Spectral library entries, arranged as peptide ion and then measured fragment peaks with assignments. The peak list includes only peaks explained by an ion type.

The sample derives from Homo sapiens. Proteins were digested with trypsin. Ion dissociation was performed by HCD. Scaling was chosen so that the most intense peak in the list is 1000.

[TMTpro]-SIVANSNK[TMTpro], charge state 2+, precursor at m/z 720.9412
305.215 ... 778 [intact tag] | 364.254 ... 119 [a1] | 392.247 ... 1000 [b1] | 451.321 ... 712 [y1] | 477.336 ... 259 [a2] | 487.320 ... 155 [b2-18] | 505.331 ... 946 [b2] | 565.362 ... 320 [y2]
576.405 ... 143 [a3] | 604.399 ... 944 [b3] | 652.394 ... 475 [y3] | 675.436 ... 554 [b4] | 712.427 ... 275 [precursor-17^2] | 749.415 ... 92 [y4-17] | 766.438 ... 523 [y4] | 789.479 ... 445 [b5]
820.453 ... 97 [y5-17] | 837.474 ... 764 [y5] | 876.511 ... 217 [b6] | 936.542 ... 363 [y6] | 990.555 ... 186 [b7] | 1049.632 ... 148 [y7]
Conf.: secure, 99%

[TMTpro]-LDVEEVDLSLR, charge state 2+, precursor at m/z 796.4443
112.087 ... 41 [imm. R-17] | 158.092 ... 83 [y1-17] | 173.129 ... 40 [int(LS-28)] | 175.119 ... 397 [y1] | 201.123 ... 48 [int(LS)] | 229.118 ... 34 [int(VE)] | 259.091 ... 31 [int(EE)] | 271.176 ... 62 [y2-17]
288.203 ... 68 [y2] | 305.215 ... 116 [intact tag] | 344.144 ... 42 [int(DVE)] | 358.207 ... 40 [y3-17] | 375.235 ... 78 [y3] | 390.304 ... 74 [a1] | 418.299 ... 145 [b1] | 470.307 ... 41 [y4-18]
471.291 ... 34 [y4-17] | 473.187 ... 43 [int(DVEE)] | 488.318 ... 1000 [y4] | 505.331 ... 35 [a2] | 533.326 ... 247 [b2] | 586.319 ... 49 [y5-17] | 603.345 ... 77 [y5] | 632.393 ... 107 [b3]
702.412 ... 149 [y6] | 761.436 ... 162 [b4] | 787.437 ... 33 [precursor-18^2] | 831.455 ... 157 [y7] | 890.480 ... 210 [b5] | 960.496 ... 70 [y8] | 989.553 ... 49 [b6] | 1059.565 ... 514 [y9]
1104.574 ... 286 [b7] | 1157.560 ... 37 [y10-17] | 1174.591 ... 180 [y10]
Conf.: secure, 99%